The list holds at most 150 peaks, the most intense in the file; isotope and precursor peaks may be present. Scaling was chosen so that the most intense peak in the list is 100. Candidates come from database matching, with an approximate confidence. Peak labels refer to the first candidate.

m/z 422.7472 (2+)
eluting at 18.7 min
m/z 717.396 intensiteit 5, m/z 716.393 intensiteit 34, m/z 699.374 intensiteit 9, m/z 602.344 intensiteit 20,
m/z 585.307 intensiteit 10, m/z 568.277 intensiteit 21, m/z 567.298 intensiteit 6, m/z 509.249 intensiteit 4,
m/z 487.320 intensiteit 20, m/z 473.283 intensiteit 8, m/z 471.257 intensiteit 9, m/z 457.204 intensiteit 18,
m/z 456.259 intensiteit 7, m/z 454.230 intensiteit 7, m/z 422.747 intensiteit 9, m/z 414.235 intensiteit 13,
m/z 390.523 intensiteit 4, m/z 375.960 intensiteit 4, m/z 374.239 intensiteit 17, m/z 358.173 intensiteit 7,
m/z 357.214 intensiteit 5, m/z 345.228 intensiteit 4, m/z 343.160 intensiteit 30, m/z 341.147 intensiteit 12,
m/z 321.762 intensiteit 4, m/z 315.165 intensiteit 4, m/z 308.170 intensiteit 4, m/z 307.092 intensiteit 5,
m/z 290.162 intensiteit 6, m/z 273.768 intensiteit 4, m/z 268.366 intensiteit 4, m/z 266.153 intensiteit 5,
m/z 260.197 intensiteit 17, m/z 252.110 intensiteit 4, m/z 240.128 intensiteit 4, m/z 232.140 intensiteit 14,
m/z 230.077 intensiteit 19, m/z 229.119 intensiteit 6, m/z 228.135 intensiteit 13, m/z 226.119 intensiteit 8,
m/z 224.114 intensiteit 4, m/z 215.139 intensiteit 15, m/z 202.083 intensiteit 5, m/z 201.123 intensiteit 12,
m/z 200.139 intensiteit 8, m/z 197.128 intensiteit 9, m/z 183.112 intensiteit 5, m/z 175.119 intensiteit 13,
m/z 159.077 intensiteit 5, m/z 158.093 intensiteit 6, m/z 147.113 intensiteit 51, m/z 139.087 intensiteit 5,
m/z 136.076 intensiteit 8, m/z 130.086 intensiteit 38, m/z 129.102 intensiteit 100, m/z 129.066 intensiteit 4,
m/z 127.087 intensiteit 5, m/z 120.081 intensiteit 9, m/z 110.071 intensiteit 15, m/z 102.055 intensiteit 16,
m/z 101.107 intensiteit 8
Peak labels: y1 = 147.113, y2 = 260.197, y4 = 487.320, y5 = 602.344, y6 = 716.393, b3 = 358.173, b5 = 585.307, y1-H2O = 129.102, y1-NH3 = 130.086, y6-NH3 = 699.374, b2-NH3 = 226.119, b3-NH3 = 341.147, b5-H2O = 567.298, b5-NH3 = 568.277, a1 = 101.107, precursor-NH3++ = 414.235, precursor++ = 422.747, internal-DNL = 343.160, internal-NDNL = 457.204, y6 isotope = 717.396
Rank 1: KNDNLLK [80%] / KNDLNLK [20%]
Measured neutral mass: 843.480 Da

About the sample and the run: The protease used was trypsin. Spectra from Orbitrap Exploris 240, fragmentation method HCD.